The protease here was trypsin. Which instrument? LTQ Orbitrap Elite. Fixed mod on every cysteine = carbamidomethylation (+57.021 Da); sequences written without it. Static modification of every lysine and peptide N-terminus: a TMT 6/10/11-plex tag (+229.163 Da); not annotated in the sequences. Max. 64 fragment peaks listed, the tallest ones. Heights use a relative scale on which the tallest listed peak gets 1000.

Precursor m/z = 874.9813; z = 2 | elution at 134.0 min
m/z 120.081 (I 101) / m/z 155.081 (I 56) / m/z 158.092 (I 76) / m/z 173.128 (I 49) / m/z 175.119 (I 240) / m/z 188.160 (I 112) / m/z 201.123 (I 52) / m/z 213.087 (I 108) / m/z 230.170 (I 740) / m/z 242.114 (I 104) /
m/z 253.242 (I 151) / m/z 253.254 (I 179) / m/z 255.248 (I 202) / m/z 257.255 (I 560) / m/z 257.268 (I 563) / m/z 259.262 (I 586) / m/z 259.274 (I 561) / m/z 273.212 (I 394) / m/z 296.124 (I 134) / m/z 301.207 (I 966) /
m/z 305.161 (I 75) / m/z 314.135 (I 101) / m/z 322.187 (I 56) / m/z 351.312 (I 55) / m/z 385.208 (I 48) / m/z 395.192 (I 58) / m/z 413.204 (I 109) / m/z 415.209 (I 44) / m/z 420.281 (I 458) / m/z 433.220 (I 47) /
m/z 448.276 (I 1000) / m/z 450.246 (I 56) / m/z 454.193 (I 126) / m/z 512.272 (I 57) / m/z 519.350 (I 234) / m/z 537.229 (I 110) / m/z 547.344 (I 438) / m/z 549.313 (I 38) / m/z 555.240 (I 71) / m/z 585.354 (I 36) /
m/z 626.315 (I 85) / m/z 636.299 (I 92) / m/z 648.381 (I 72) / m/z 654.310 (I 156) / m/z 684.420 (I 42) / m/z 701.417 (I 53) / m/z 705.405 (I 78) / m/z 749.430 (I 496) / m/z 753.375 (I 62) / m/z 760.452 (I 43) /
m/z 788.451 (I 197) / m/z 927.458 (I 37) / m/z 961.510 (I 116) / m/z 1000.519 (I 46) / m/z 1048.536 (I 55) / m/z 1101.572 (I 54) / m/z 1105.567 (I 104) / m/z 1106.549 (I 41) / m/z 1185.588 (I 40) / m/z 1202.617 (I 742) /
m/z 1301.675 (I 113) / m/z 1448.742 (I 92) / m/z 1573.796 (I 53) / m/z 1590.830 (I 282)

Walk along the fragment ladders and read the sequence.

A precursor at m/z 874.9813 with charge 2+ means a neutral mass of 1747.948 Da.

y series, C-terminal residue first, counted from water plus a proton (19.018):
y1 175.119: +156.101 = R
y2 322.187: +147.068 = F
y3 450.246: +128.059 = Q
y4 549.313: +99.067 = V
y5 648.381: +99.068 = V
y6 749.430: +101.049 = T
y8 961.510: +212.080 = tentatively D + P, order unknown
y9 1048.536: +87.026 = S
y10 1105.567: +57.031 = G
y11 1202.617: +97.050 = P
y12 1301.675: +99.058 = V
y13 1448.742: +147.067 = F
Going from the last y ion to the whole peptide (MH+): 300.21 = A with the terminal +229.16

We read the b series from the N-terminus, starting from a proton (1.007):
b1 301.207: +300.200 = A with the terminal +229.16
b2 448.276: +147.069 = F
b3 547.344: +99.068 = V
b5 701.417: +154.073 = tentatively G + P, order unknown
b6 788.451: +87.034 = S
b8 1000.519: +212.068 = tentatively D + P, order unknown
b9 1101.572: +101.053 = T

Reading, N- to C-terminus: AFVPGS[212.068 Da]TVVQFR (unresolved stretches are given as masses).

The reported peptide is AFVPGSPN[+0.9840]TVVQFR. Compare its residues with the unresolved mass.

212.068 = PN[+0.9840] (calculated 212.080)
Peptide mass: 1747.946 Da (calculated).

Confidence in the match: 99%
Peak identities: 175.119 y1 +R; 322.187 y2 +F; 450.246 y3 +Q; 549.313 y4 +V; 648.381 y5 +V; 749.430 y6 +T; 961.510 y8 +PN[+0.9840]; 1048.536 y9 +S; 1105.567 y10 +G; 1202.617 y11 +P; 1301.675 y12 +V; 1448.742 y13 +F; 301.207 b1 +A; 448.276 b2 +F; 547.344 b3 +V; 701.417 b5 +PG; 788.451 b6 +S; 1000.519 b8 +PN[+0.9840]; 1101.572 b9 +T; 158.092 y1-NH3; 305.161 y2-NH3; 433.220 y3-NH3; 1185.588 y11-NH3; 273.212 a1; 420.281 a2; 519.350 a3; 760.452 a6; 155.081 internal PG; 173.128 internal TV-CO; 201.123 internal TV; 213.087 internal PN[+0.9840]; 242.114 internal PGS; 296.124 internal PN[+0.9840]T-H2O; 314.135 internal PN[+0.9840]T; 413.204 internal PN[+0.9840]TV; 454.193 internal PGSPN[+0.9840]; 512.272 internal PN[+0.9840]TVV; 555.240 internal PGSPN[+0.9840]T; 120.081 imm(F); 230.170 whole tag